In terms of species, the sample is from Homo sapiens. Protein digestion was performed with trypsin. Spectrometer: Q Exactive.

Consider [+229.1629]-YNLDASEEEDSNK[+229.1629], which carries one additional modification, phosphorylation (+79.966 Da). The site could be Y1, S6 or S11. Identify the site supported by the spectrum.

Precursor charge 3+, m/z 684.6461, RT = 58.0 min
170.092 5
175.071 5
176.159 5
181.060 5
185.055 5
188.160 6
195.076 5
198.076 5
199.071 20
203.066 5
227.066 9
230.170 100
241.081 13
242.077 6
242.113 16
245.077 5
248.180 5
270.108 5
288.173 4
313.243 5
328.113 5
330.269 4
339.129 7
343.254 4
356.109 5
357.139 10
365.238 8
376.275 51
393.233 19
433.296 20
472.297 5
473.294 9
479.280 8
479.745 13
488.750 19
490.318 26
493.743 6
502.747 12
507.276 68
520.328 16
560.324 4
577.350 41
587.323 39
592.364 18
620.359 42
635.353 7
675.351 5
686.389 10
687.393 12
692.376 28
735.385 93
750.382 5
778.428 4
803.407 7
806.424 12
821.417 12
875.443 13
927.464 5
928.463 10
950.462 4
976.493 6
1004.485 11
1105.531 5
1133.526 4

The location is S6: [+229.1629]-YNLDAS[+79.9663]EEEDSNK[+229.1629]. The ions b_2 at 507.276, b_3 at 620.359 and b_4 at 735.385 fit S6 and not Y1. The site that agrees with y_3 at 577.350, y_4 at 692.376 and y_5 at 821.417 is S6 and not S11.

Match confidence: almost certain
Peaks accounted for:
175.071  internal-DS-CO
185.055  internal-DS-H2O
203.066  internal-DS
227.066  internal-ED-H2O
230.170  whole tag
245.077  internal-ED
365.238  a_1
376.275  y_1
393.233  b_1
473.294  y_2-NH3
479.280  a_2
490.318  y_2
507.276  b_2
560.324  y_3-NH3
577.350  y_3
592.364  a_3
620.359  b_3
675.351  y_4-NH3
692.376  y_4
735.385  b_4
778.428  a_5
803.407  y_5-H2O
806.424  b_5
821.417  y_5
875.443  b_6-H3PO4
950.462  y_6
1004.485  b_7-H3PO4
1133.526  b_8-H3PO4